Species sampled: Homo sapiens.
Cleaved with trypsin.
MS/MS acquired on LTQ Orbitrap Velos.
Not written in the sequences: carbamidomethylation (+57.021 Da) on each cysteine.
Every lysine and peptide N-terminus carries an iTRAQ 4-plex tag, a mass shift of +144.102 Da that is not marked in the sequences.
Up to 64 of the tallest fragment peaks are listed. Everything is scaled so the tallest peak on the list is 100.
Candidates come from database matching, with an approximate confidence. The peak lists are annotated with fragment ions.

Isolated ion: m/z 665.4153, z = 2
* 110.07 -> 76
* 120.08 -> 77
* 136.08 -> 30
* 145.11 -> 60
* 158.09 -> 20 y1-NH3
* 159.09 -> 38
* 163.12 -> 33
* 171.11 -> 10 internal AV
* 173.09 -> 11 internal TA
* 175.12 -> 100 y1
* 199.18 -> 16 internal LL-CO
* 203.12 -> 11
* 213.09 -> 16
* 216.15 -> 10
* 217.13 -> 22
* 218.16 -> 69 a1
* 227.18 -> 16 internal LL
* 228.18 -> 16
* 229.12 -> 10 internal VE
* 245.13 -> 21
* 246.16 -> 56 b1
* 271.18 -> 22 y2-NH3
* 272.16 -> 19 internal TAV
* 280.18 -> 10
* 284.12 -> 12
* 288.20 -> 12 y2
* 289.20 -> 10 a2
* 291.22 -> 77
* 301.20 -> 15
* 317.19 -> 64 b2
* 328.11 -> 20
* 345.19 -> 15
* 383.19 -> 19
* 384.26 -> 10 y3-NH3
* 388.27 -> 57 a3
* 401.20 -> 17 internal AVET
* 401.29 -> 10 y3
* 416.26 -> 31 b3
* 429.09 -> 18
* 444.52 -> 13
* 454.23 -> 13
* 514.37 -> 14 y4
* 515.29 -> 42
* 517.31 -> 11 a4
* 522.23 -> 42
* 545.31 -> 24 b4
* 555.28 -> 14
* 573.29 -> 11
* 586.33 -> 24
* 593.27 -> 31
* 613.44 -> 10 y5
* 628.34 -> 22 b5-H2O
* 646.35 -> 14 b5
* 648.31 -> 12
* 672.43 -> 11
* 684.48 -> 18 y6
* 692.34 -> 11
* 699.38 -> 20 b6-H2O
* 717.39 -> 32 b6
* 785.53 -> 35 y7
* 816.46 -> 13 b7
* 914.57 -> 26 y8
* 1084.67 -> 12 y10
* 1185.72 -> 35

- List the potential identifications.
  TAVETAVLLLR (firm)

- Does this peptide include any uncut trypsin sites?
  No missed cleavages.

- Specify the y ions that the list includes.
  y1, y2, y3, y4, y5, y6, y7, y8 and y10.

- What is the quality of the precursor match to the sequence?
  +0.8 ppm, based on a calculated m/z of 665.4147.